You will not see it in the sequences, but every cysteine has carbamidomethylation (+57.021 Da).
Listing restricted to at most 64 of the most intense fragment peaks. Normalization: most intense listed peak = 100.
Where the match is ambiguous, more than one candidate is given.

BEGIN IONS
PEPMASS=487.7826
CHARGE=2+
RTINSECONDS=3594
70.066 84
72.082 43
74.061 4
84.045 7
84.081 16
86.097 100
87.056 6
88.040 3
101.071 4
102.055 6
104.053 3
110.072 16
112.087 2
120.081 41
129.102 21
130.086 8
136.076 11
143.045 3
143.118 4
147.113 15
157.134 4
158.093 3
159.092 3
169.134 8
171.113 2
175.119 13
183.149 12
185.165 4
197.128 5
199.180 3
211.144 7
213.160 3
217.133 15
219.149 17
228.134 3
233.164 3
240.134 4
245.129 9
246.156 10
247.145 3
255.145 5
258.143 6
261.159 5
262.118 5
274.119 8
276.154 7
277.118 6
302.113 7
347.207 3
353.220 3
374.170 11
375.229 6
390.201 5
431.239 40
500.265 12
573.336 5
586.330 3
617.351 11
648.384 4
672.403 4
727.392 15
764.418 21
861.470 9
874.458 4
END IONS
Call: LPFEIVEK [99%]
Monoisotopic mass: 973.5484 Da
Matched intensity: 70%
Cleavages seen: 5 of 7
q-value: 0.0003
Source protein: Peptidase, M16 (Pitrilysin) family (MXAN_5035, Q1D2D3)
Measured neutral mass: 973.551 Da
Order not shown by the fragments: E4-V6
Fragment matches: 147.11 = y1; 276.15 = y2; 617.35 = y5; 764.42 = y6; 861.47 = y7; 431.24 = y7²⁺; 211.14 = b2; 129.10 = y1-H2O; 130.09 = y1-NH3; 258.14 = y2-H2O; 183.15 = a2; 185.17 = int. IV-CO; 213.16 = int. IV; 217.13 = int. PF-CO; 245.13 = int. PF; 277.12 = int. FE; 374.17 = int. PFE; 390.20 = int. FEI; 70.07 = imm(P); 72.08 = imm(V); 84.05 = imm(E-H2O); 84.08 = imm(K-NH3); 86.10 = imm(L/I); 102.06 = imm(E); 120.08 = imm(F)

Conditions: Species: Myxococcus xanthus DK 1622. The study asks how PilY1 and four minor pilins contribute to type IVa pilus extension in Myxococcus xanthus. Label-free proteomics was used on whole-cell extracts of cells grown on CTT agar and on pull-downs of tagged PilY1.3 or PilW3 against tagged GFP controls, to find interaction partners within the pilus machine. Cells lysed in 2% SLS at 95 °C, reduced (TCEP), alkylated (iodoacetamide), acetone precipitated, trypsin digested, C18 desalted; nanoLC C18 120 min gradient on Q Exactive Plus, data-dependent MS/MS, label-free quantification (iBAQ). Recorded for this sample: strain: DK1622 derivative. For digestion, trypsin was used.